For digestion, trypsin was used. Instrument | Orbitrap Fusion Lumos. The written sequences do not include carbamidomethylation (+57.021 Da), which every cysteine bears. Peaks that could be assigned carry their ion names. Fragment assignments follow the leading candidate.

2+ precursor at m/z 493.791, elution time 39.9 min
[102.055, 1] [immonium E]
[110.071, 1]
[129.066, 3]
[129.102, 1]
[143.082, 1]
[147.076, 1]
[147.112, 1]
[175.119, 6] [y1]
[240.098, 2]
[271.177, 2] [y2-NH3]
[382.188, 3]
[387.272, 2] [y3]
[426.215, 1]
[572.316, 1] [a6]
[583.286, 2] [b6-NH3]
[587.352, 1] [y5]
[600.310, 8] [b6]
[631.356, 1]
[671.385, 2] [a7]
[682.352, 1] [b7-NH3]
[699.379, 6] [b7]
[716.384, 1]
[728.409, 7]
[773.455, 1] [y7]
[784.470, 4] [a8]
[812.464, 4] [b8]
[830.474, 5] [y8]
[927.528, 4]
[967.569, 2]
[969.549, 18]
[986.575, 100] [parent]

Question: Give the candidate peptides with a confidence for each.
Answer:
- RGSVAEVLR (confidence 0.99)

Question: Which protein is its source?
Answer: Enolase (g.32428, A0A1B6G5P4, Cuerna arida), residues 53 to 61 (other genes whose proteins hold it: 1).